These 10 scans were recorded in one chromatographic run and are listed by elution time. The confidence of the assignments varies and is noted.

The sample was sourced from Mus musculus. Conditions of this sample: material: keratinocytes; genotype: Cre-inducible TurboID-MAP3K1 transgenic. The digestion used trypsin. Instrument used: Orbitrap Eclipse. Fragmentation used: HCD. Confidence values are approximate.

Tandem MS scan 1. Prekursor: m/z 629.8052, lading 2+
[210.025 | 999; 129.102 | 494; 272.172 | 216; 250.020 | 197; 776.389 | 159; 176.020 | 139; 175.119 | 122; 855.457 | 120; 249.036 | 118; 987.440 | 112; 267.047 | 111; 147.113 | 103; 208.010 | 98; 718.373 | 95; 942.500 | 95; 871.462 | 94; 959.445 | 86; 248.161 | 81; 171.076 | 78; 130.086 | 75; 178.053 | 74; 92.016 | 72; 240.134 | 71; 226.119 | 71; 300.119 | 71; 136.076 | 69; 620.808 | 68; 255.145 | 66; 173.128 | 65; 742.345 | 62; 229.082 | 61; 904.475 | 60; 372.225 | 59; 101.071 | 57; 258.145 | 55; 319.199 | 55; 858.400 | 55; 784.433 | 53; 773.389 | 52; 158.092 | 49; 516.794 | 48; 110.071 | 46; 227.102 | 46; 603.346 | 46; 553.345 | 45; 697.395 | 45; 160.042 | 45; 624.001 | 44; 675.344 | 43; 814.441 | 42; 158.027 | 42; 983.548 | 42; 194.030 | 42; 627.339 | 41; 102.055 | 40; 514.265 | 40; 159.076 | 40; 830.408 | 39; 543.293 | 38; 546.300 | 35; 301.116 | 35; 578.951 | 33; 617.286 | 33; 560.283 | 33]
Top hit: [+27.9949]-RLGTGESEEPR - 15%; RLGT[+27.9949]GESEEPR - 10%
The fragments leave the site open.
Annotation, taking the likeliest candidate: {"imm E": 102.055, "y1-NH3": 158.092, "y1": 175.119, "y2-NH3": 255.145, "y2": 272.172, "y5": 617.286, "b8": 858.400, "a9": 959.445, "b9": 987.440}

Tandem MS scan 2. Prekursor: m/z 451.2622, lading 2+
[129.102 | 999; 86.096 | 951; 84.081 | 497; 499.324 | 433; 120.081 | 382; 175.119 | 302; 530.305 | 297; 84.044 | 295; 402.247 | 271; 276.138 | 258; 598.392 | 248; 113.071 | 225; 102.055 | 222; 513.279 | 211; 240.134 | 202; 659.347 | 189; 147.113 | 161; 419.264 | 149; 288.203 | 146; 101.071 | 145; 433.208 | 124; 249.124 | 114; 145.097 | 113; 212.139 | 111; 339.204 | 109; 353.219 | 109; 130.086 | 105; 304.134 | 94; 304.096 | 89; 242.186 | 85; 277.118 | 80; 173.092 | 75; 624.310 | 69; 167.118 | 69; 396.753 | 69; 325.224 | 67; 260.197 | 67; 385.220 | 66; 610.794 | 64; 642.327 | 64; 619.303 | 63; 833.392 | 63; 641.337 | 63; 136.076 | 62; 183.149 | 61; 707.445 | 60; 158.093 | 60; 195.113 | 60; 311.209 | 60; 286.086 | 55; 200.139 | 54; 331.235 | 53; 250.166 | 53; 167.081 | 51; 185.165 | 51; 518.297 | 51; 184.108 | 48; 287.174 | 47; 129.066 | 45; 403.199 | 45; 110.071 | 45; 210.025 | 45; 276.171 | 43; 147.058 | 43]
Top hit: [+57.0215]-M[+15.9949]VVPAALK - 65%
Annotation: {"imm K-NH3": 84.081, "imm L/I": 86.096, "y1-H2O": 129.102, "y1-NH3": 130.086, "y1": 147.113, "b2-CH4SO": 240.134, "y2-H2O": 242.186, "y5 2+": 250.166, "y2": 260.197, "a2": 276.138, "b2": 304.134, "y3": 331.235, "b3-CH4SO": 339.204, "int. PAAL": 353.219, "b3": 403.199, "prec-CH4SO 2+": 419.264, "y5": 499.324, "y6": 598.392, "b6": 642.327}

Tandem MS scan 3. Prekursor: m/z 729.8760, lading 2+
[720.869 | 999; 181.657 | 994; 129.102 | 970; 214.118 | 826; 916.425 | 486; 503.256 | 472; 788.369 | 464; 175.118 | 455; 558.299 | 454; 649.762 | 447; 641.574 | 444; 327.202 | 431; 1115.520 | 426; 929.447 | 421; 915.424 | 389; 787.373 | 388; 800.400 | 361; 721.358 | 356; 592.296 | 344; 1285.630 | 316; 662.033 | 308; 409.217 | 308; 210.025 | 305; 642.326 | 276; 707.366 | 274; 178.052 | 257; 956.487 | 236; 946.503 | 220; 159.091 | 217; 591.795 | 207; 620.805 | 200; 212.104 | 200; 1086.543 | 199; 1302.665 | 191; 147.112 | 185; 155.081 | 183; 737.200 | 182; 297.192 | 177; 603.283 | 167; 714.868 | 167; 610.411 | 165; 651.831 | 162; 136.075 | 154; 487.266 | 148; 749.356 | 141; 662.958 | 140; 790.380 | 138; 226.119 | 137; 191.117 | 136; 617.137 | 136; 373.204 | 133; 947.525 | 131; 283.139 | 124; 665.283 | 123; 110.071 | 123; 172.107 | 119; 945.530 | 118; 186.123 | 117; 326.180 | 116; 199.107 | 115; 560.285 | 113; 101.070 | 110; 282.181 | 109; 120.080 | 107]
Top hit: [+57.0215]-VGLWEASRPGSSR - 90%
Calculated monoisotopic mass: 1457.7375 Da
Matched intensity: 43%
Cleavages seen: 7 of 12
Annotation: {"a1": 129.102, "int. PG": 155.081, "imm W": 159.091, "y1": 175.118, "a2": 186.123, "b2": 214.118, "b3": 327.202, "y8 2+": 409.217, "y5": 503.256, "b5": 642.326, "y12 2+": 651.831, "prec-H2O 2+": 720.869, "prec-NH3 2+": 721.358, "b7": 800.400, "y9-NH3": 929.447, "b8": 956.487, "y10-NH3": 1115.520, "y12-NH3": 1285.630, "y12": 1302.665}

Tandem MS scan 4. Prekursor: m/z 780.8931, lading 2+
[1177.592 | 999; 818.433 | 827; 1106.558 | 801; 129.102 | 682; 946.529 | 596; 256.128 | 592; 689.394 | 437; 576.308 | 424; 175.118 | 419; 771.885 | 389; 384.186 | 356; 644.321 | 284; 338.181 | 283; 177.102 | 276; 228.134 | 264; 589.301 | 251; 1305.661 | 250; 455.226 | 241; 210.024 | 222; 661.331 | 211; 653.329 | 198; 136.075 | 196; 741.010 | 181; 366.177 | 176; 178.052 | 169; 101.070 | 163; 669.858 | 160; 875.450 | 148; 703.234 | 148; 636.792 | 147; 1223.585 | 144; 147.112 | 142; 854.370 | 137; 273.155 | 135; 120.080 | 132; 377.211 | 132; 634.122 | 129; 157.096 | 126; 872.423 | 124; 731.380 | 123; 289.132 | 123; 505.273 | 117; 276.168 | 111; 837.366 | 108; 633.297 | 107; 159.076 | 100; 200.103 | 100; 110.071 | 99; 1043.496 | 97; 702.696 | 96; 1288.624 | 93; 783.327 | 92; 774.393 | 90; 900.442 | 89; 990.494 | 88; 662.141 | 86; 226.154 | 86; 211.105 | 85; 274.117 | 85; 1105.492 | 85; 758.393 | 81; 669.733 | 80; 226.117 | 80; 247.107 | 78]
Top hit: [+27.9949]-NIQAC[+57.0215]KELAQTTR - 90%
Calculated monoisotopic mass: 1559.7726 Da
Matched intensity: 59%
Cleavages seen: 11 of 12
Annotation: {"imm Q": 101.070, "y1": 175.118, "int. QA": 200.103, "a2": 228.134, "b2": 256.128, "y2": 276.168, "int. C[+57.0215]K": 289.132, "b3-H2O": 366.177, "y3": 377.211, "b3": 384.186, "b4": 455.226, "y4": 505.273, "y5": 576.308, "y10 2+": 589.301, "y11-H2O 2+": 644.321, "y11 2+": 653.329, "y6": 689.394, "prec-H2O 2+": 771.885, "y7": 818.433, "y8": 946.529, "y9": 1106.558, "y10": 1177.592, "y11-NH3": 1288.624, "y11": 1305.661}

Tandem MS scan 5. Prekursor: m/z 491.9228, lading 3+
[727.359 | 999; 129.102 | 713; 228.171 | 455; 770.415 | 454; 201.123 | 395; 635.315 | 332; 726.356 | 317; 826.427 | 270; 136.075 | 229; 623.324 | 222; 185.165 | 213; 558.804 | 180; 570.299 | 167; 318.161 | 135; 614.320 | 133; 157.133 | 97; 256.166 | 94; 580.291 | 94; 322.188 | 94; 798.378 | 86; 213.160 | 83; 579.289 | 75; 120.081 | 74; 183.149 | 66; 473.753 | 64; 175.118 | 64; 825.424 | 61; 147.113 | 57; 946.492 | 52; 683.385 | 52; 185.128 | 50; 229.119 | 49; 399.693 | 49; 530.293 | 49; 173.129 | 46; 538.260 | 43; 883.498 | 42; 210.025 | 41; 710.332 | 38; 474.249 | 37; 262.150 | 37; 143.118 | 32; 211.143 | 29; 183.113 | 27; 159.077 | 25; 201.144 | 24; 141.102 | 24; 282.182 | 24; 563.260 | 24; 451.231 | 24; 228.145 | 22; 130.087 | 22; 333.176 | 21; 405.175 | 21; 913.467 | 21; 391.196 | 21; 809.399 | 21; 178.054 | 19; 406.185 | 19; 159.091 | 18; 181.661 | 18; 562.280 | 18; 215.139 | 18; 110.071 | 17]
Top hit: DLEGLSQRLEE[+57.0215]K - 70%
Annotation: {"y1-H2O": 129.102, "y1-NH3": 130.087, "y1": 147.113, "a2": 201.123, "b2": 229.119, "y2": 333.176, "y7 2+": 473.753, "y8 2+": 530.293, "y9 2+": 558.804, "y10-H2O 2+": 614.320, "y10 2+": 623.324, "y7": 946.492}

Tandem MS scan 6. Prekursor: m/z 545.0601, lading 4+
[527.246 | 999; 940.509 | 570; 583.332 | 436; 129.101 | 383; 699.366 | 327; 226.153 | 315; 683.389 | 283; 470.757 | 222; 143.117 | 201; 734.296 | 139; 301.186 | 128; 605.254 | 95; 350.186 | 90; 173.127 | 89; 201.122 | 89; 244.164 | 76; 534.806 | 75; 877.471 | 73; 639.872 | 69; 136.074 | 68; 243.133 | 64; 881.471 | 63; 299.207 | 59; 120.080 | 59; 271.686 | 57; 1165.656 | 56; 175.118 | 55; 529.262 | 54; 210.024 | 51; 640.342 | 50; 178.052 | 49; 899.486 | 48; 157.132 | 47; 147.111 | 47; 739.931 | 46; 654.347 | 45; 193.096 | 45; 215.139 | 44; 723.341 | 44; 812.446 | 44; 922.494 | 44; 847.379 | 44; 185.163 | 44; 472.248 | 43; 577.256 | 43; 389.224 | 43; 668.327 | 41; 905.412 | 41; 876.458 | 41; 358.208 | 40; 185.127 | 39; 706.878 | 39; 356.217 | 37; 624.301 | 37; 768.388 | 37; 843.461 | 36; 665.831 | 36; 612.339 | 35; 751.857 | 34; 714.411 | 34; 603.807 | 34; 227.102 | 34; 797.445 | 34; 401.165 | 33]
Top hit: IK[+57.0215]GDLDISIPKPEGDLKGPK - 25%; IKGD[+57.0215]LDISIPKPEGDLKGPK - 20%; [+57.0215]-IKGDLDISIPKPEGDLKGPK - 15%
The fragments leave the site open.
Annotation, taking the likeliest candidate: {"y1-H2O": 129.101, "y1": 147.111, "int. IS-CO": 173.127, "int. IS": 201.122, "y2-H2O": 226.153, "int. PE": 227.102, "y2": 244.164, "y5 2+": 271.686, "b2": 299.207, "y3": 301.186, "b6 2+": 350.186, "y11 3+": 389.224, "int. GDLD": 401.165, "y9 2+": 470.757, "y10 2+": 534.806, "y11 2+": 583.332, "int. PKPEGD": 624.301, "y12 2+": 639.872, "y13 2+": 683.389, "b6": 699.366, "y7": 714.411, "y14 2+": 739.931, "y15 2+": 797.445, "b7": 812.446, "y8": 843.461, "b8-H2O": 881.471, "b8": 899.486, "y9-H2O": 922.494, "y9": 940.509, "y11": 1165.656}

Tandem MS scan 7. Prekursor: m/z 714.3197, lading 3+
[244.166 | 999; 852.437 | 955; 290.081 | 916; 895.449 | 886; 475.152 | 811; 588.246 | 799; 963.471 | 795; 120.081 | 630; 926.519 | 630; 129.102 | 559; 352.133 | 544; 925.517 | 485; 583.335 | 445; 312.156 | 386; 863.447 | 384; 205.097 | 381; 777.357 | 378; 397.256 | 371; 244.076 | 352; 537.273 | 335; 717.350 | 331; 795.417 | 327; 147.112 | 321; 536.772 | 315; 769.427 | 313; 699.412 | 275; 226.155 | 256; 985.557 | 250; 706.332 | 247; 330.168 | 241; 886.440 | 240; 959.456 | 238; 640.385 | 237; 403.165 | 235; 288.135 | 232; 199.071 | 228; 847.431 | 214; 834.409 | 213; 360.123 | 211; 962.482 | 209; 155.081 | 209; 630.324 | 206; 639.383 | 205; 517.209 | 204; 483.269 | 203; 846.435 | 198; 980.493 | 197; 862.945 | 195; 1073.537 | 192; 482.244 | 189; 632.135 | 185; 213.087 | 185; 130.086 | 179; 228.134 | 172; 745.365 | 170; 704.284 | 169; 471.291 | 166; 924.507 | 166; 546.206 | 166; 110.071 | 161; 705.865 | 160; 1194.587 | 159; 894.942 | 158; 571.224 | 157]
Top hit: [+43.0058]-MDINAPDM[+15.9949]DVQGPDWHLK - 85%
Calculated monoisotopic mass: 2139.9354 Da
Matched intensity: 40%
Cleavages seen: 11 of 17
Annotation: {"imm H": 110.071, "y1-H2O": 129.102, "y1-NH3": 130.086, "y1": 147.112, "b2": 290.081, "int. PDM[+15.9949]": 360.123, "y3": 397.256, "b3": 403.165, "int. PDM[+15.9949]D": 475.152, "y8-NH3 2+": 482.244, "b4": 517.209, "b5-NH3": 571.224, "y4": 583.335, "b5": 588.246, "y13 2+": 777.357, "y6": 795.417, "y7": 852.437, "y8-H2O": 962.482, "y8-NH3": 963.471, "y8": 980.493, "y10": 1194.587}

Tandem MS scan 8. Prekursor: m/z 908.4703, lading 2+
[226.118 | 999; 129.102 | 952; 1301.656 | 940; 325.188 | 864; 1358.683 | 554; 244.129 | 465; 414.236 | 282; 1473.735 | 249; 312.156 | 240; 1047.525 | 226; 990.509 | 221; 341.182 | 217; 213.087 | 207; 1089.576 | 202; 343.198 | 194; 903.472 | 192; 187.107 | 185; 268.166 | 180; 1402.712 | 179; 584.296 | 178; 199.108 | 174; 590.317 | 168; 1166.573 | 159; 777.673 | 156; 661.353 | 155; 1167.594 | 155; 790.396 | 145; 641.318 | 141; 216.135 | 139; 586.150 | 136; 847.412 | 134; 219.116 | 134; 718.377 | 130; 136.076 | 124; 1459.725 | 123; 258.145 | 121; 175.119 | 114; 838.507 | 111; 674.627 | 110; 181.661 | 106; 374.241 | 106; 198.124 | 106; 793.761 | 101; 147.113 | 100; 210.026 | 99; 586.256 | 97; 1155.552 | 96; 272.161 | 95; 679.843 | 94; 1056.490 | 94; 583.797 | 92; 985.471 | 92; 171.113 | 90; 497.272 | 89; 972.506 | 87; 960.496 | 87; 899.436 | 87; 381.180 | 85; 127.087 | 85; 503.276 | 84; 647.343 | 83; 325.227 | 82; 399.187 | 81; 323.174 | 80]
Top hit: [+57.0215]-VSVATPDVSLEASEGAVK - 70%
Annotation: {"a1": 129.102, "y1": 147.113, "int. VA": 171.113, "int. SV": 187.107, "int. TP": 199.108, "int. PD": 213.087, "a2": 216.135, "b2-H2O": 226.118, "b2": 244.129, "int. SVA": 258.145, "int. VAT": 272.161, "int. PDV": 312.156, "b3-H2O": 325.188, "b3": 343.198, "y4": 374.241, "int. PDVS": 399.187, "b4": 414.236, "b5-H2O": 497.272, "y5": 503.276, "y6": 590.317, "int. PDVSLE": 641.318, "y7": 661.353, "y8": 790.396, "y9": 903.472, "y10-H2O": 972.506, "y10": 990.509, "y11": 1089.576, "y13": 1301.656, "y14": 1402.712, "y15": 1473.735}

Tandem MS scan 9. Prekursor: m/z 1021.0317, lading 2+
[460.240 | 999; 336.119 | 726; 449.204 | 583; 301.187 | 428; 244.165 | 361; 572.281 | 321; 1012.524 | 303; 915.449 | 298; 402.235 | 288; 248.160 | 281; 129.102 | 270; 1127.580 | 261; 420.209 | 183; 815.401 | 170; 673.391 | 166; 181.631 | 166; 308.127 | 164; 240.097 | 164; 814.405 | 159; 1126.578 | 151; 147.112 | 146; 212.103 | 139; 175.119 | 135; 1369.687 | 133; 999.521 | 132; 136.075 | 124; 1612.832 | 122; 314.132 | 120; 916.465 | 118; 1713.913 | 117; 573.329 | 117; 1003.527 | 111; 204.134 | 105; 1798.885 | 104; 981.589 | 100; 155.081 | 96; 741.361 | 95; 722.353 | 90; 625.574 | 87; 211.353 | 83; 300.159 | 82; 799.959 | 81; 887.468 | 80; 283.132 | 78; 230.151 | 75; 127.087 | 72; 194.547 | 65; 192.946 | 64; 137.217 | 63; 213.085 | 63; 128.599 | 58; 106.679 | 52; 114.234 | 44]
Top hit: GSRVD[+57.0215]IETPNLEGTLTGPK - 40%; [+57.0215]-GSRVDIETPNLEGTLTGPK - 25%
The fragments leave the site open.
Annotation, taking the likeliest candidate: {"y1-H2O": 129.102, "y1": 147.112, "y2": 244.165, "y3": 301.187, "y4": 402.235, "b5": 572.281, "y7": 673.391, "b7": 814.405, "b8": 915.449}

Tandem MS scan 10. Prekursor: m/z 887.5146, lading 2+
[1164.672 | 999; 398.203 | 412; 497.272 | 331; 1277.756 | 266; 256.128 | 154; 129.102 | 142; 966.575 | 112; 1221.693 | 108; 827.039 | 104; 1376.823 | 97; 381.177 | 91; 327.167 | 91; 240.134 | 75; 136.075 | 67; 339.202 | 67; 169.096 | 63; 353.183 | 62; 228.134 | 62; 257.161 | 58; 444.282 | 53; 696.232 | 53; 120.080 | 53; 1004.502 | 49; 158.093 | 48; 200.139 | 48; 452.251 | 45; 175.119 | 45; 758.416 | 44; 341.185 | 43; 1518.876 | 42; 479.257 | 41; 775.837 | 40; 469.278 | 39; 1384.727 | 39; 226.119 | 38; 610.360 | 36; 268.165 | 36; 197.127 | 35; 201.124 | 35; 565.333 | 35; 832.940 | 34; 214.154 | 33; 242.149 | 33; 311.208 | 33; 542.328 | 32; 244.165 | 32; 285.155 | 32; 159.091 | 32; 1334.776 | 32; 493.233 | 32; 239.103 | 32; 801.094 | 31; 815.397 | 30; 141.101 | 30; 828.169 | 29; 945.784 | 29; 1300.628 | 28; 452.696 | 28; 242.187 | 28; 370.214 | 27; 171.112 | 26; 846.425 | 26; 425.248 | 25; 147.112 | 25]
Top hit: [+57.0215]-TPAAVLPTPVAVSQPIR - 35%
Annotation: {"int. PA-CO": 141.101, "y1-NH3": 158.093, "int. PA": 169.096, "int. AV": 171.112, "y1": 175.119, "int. PV": 197.127, "int. QP": 226.119, "a2": 228.134, "int. PAA": 240.134, "int. AAV": 242.149, "b2": 256.128, "int. PVA": 268.165, "b3": 327.167, "int. QPI": 339.202, "b4": 398.203, "a5": 469.278, "b5-H2O": 479.257, "b5": 497.272, "int. PTPVAV": 565.333, "b6": 610.360, "y9": 966.575, "y11": 1164.672, "y12": 1277.756, "y13": 1376.823}